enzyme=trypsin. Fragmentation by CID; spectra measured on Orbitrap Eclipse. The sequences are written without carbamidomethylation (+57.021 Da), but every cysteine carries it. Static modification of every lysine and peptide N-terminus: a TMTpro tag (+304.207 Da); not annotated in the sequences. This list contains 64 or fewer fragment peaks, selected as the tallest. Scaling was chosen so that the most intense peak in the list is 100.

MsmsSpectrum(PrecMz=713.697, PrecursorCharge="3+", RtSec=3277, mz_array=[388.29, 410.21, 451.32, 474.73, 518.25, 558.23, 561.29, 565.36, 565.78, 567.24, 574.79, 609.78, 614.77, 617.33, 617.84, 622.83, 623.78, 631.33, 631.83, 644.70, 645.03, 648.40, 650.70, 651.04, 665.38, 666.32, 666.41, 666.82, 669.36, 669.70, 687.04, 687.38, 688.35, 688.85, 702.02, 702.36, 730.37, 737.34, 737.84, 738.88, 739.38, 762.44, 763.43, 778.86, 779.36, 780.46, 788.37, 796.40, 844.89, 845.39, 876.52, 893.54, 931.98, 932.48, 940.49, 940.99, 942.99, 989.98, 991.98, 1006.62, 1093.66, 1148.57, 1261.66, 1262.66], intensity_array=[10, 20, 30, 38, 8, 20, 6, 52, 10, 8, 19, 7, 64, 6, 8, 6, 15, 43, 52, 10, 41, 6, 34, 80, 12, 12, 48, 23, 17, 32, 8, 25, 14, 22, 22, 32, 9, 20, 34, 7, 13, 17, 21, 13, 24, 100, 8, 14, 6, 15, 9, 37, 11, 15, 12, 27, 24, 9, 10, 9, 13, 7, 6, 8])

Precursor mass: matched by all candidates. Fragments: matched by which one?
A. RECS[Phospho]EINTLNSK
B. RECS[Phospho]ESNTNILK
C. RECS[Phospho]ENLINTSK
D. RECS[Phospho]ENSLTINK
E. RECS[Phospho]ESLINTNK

E, sequence RECS[Phospho]ESLINTNK.

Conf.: 99%
Peak assignments: 410.21 -> b4-H3PO4++; 451.32 -> y1; 474.73 -> b5-H3PO4++; 518.25 -> b6-H3PO4++; 558.23 -> b6-H2O++; 565.36 -> y2; 567.24 -> b6++; 574.79 -> b7-H3PO4++; 614.77 -> b7-H2O++; 623.78 -> b7++; 631.33 -> b8-H3PO4++; 631.83 -> b8-H3PO4++ isotope; 648.40 -> y3-H2O; 666.41 -> y3; 688.35 -> b9-H3PO4++; 688.85 -> b9-H3PO4++ isotope; 737.34 -> b9++; 737.84 -> b9++ isotope; 738.88 -> b10-H3PO4++; 739.38 -> b10-H3PO4++ isotope; 762.44 -> y4-H2O; 763.43 -> y4-NH3; 778.86 -> b10-H2O++; 780.46 -> y4; 844.89 -> b11++; 876.52 -> y5-NH3; 893.54 -> y5; 1006.62 -> y6; 1093.66 -> y7; 1148.57 -> b7-H3PO4; 1261.66 -> b8-H3PO4; 1262.66 -> b8-H3PO4 isotope